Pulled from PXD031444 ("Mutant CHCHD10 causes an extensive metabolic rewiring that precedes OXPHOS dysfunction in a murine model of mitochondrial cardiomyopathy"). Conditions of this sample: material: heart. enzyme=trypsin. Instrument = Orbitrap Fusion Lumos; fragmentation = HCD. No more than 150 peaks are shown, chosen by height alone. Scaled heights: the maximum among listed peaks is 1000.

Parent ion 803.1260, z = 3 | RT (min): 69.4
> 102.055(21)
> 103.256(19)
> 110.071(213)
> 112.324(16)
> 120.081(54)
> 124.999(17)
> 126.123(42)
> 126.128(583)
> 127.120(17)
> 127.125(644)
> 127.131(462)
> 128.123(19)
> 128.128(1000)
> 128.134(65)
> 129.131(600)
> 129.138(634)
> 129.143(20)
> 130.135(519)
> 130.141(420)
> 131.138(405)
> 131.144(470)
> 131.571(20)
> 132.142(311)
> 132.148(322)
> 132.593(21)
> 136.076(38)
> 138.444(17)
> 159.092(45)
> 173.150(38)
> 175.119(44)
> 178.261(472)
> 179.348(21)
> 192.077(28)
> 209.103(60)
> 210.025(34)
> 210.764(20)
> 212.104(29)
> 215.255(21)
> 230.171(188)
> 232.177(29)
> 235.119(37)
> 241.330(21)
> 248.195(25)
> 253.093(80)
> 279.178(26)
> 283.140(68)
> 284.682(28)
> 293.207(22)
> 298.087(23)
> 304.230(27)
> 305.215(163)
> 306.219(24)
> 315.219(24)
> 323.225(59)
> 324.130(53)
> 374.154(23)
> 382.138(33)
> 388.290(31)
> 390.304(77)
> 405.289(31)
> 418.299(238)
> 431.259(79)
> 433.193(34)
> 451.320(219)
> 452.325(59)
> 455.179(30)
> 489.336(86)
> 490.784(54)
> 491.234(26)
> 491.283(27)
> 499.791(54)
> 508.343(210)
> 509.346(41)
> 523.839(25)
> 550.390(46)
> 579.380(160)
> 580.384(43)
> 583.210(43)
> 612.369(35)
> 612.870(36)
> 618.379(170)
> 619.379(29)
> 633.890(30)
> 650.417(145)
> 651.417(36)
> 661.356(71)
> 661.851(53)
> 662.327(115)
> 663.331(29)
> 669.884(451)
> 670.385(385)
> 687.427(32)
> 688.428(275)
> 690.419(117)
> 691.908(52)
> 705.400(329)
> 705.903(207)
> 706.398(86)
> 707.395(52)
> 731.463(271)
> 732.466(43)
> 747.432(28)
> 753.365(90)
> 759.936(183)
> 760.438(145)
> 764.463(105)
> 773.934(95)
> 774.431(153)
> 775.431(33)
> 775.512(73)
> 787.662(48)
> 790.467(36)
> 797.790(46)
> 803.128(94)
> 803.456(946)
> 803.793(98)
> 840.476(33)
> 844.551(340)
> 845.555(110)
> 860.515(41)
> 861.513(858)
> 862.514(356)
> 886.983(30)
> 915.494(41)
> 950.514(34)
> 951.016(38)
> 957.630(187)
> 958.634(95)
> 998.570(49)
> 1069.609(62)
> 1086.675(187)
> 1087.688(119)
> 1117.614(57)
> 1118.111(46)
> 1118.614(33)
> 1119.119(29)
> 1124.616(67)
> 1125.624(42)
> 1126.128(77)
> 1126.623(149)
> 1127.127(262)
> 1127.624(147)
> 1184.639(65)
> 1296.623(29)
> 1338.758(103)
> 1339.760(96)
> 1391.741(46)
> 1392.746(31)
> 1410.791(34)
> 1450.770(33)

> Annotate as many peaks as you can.
m/z 451.320: y(1) +K(+304.21)
m/z 508.343: y(2) +G
m/z 579.380: y(3) +A
m/z 650.417: y(4) +A
m/z 764.463: y(5) +N
m/z 861.513: y(6) +P
m/z 431.259: y(6)^2+
m/z 998.570: y(7) +H
m/z 499.791: y(7)^2+
m/z 1069.609: y(8) +A
m/z 1184.639: y(9) +D
m/z 661.356: y(10)^2+ +H
m/z 418.299: b(1) +(+304.21)-L
m/z 489.336: b(2) +A
m/z 618.379: b(3) +E
m/z 731.463: b(4) +L
m/z 844.551: b(5) +L
m/z 957.630: b(6) +L
m/z 1086.675: b(7) +E
m/z 612.369: b(8)^2+ +H
m/z 1338.758: b(9) +D
m/z 669.884: b(9)^2+
m/z 705.400: b(10)^2+ +A
m/z 773.934: b(11)^2+ +H
m/z 950.514: b(15)^2+
m/z 747.432: y(5)-NH3
m/z 886.983: y(14)-NH3^2+
m/z 390.304: a(1)
m/z 803.128: precursor^3+
m/z 209.103: internal AH
m/z 212.104: internal PN
m/z 235.119: internal HP
m/z 253.093: internal HD
m/z 283.140: internal PNA
m/z 324.130: internal HDA
m/z 382.138: internal EHD
m/z 102.055: imm E
m/z 110.071: imm H
m/z 305.215: tag ion
m/z 126.123: reporter
m/z 126.128: reporter
m/z 127.120: reporter
m/z 127.125: reporter
m/z 127.131: reporter
m/z 128.123: reporter
m/z 128.128: reporter
m/z 128.134: reporter
m/z 129.131: reporter
m/z 129.138: reporter
m/z 129.143: reporter
m/z 130.135: reporter
m/z 130.141: reporter
m/z 131.138: reporter
m/z 131.144: reporter
m/z 132.142: reporter
m/z 132.148: reporter
m/z 306.219: tag ion isotope
m/z 452.325: y(1) isotope
m/z 509.346: y(2) isotope
m/z 580.384: y(3) isotope
m/z 612.870: b(8)^2+ isotope
m/z 619.379: b(3) isotope
m/z 651.417: y(4) isotope
m/z 670.385: b(9)^2+ isotope
m/z 705.903: b(10)^2+ isotope
m/z 732.466: b(4) isotope
m/z 774.431: b(11)^2+ isotope
m/z 845.555: b(5) isotope
m/z 862.514: y(6) isotope
m/z 951.016: b(15)^2+ isotope
m/z 958.634: b(6) isotope
m/z 1087.688: b(7) isotope
m/z 1339.760: b(9) isotope

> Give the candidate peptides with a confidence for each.
1. (+304.21)-LAELLLEHDAHPNAAGK(+304.21) (near certain, 99%)

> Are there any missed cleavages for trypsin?
None were missed.

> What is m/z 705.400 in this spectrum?
m/z 705.400 is assigned as b(10)^2+, that is, the first 10 residues (LAELLLEHDA), charge 2+.